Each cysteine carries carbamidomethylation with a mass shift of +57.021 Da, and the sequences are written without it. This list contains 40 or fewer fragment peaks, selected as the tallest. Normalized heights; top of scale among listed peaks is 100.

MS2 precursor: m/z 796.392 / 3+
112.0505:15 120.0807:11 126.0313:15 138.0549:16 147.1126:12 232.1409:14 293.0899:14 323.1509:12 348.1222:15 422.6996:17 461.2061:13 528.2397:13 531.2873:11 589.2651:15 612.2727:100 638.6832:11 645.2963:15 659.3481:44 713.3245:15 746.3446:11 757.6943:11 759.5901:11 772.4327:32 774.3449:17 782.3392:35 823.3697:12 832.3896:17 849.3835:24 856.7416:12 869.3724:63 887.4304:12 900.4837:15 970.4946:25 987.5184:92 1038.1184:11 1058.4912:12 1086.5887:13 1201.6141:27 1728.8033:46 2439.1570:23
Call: M[+15.9949]AELQGQLGNQDVSQIQQQQK
Confidence: very strong, 99%
Alternative assignments: none
Mods: oxidation on M1; Molecular formula: C97H163N31O37S; Calculated monoisotopic mass: 2386.1547 Da; Bonds covered: 14 of 20; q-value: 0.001; Species: Exaiptasia diaphana; Residues the ladder does not order: M1-E3, G6-Q7, G9-N10
Labelled peaks: y8 (987.5184), y5 (659.3481), y6 (772.4327), y10 (1201.6141), y8-NH3 (970.4946), b7 (774.3449), y7 (900.4837), b3 (348.1222), b5 (589.2651), b4 (461.2061), y9 (1086.5887), b8 (887.4304), b10 (1058.4912), y1 (147.1126), y4 (531.2873), a7 (746.3446)

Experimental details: Sample species: Exaiptasia diaphana. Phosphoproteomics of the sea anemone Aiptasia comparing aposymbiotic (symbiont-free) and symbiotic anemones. Sample details: material: whole anemones; extract: TiO2 phosphopeptide enrichment after high pH fractionation. Digestion was done with trypsin. Where isotope peaks gave a fragment's charge, it was converted to its singly charged m/z.